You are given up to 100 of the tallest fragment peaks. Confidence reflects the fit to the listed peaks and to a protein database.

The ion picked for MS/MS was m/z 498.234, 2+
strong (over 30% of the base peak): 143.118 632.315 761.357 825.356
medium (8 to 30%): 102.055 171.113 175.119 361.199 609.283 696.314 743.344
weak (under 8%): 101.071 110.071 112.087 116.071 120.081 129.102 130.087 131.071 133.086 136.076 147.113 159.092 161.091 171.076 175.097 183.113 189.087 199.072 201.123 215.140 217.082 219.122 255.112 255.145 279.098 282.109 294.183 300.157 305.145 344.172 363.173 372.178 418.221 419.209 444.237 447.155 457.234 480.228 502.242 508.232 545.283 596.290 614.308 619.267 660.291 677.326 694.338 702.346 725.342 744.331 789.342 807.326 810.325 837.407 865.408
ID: GIESTM(ox)WR
Match confidence: firm
Modifications: oxidation on M6
Molecular formula: C42H66N12O14S
Bond coverage: 6 of 7
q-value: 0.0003
Protein match: Mitochondrial 2-oxodicarboxylate carrier 2 (ODC2, Q99297)
Position in protein: 175-182
Species: Saccharomyces cerevisiae
Precursor neutral mass: 994.453 Da
Assignments:
  175.119 y(1)
  361.199 y(2)
  508.232 y(3)
  609.283 y(4)
  305.145 y(4)^2
  696.314 y(5)
  825.356 y(6)
  171.113 b(2)
  300.157 b(3)
  344.172 y(2)-17
  444.237 y(3)-64
  545.283 y(4)-64
  632.315 y(5)-64
  761.357 y(6)-64
  143.118 a(2)
  161.091 int. ST-28
  171.076 int. ST-18
  189.087 int. ST
  199.072 int. ES-18
  217.082 int. ES
  102.055 imm(E)
  112.087 imm(R-17)
  159.092 imm(W)

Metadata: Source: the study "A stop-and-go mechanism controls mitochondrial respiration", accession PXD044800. organism=Saccharomyces cerevisiae. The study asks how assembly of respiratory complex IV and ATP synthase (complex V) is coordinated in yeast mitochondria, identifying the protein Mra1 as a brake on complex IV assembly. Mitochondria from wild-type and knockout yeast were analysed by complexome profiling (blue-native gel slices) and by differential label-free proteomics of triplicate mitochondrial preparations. The sample: material: mitochondria. Proteolytic enzyme: trypsin. Instrument for these spectra: Orbitrap Exploris 480.